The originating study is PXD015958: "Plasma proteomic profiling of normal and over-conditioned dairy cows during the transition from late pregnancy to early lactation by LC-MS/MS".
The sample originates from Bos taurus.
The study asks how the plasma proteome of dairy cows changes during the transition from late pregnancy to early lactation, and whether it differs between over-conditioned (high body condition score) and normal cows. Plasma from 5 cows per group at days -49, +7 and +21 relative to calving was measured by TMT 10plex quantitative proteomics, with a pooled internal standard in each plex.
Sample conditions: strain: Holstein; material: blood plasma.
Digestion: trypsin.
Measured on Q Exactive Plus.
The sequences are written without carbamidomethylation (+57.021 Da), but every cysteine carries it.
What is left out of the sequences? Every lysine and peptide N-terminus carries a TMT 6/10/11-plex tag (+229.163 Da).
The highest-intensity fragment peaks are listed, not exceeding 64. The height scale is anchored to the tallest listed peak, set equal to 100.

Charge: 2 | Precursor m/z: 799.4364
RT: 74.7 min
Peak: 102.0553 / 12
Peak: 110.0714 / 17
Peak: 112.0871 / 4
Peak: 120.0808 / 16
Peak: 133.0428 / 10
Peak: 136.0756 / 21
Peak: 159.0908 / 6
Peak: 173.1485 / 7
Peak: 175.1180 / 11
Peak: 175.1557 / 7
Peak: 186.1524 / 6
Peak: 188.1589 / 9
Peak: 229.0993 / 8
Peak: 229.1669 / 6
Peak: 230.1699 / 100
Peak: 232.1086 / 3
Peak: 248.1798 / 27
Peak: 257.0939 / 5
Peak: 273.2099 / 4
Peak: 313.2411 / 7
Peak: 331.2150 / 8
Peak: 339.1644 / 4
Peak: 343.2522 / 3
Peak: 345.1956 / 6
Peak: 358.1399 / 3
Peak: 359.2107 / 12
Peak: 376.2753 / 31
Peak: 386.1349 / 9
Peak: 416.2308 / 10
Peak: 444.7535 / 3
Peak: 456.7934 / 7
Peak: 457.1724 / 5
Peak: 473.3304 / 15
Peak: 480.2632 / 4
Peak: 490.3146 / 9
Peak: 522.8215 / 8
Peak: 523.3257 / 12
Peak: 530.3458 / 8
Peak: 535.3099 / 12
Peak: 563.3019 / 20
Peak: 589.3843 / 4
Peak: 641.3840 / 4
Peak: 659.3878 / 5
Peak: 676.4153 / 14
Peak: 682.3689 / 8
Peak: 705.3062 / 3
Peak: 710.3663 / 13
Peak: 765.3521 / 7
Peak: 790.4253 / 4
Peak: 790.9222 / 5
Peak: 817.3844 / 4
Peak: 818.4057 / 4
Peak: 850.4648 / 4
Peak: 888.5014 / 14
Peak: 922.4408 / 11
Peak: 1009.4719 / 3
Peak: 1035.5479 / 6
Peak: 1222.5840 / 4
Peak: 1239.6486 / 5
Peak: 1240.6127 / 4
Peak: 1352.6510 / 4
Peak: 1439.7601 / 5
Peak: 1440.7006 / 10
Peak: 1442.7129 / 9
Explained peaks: 376.2753 y1 +K; 490.3146 y2 +N; 589.3843 y3 +V; 676.4153 y4 +S; 888.5014 y6 +PD; 444.7535 y6^2; 1035.5479 y7 +F; 1239.6486 y9 +GF; 359.2107 b1 +E; 416.2308 b2 +G; 563.3019 b3 +F; 710.3663 b4 +F; 922.4408 b6 +PD; 1009.4719 b7 +S; 1222.5840 b9 +VN; 659.3878 y4-17; 331.2150 a1; 535.3099 a3; 682.3689 a4; 790.4253 p-18^2; 790.9222 p-17^2; 102.0553 imm(E); 120.0808 imm(F); 230.1699 whole tag
Call: EGFFPDSVNK (near certain, 99%)
PTMs: only the fixed ones
Chemical formula: C68[13C]8H114N14[15N]2O21
Calculated mass: 1596.8554 Da
Mass error: +1.8 ppm
Bonds covered: 8 of 9
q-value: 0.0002
From protein: Apolipoprotein B (APOB, E1BNR0)
Order not shown by the fragments: P5-D6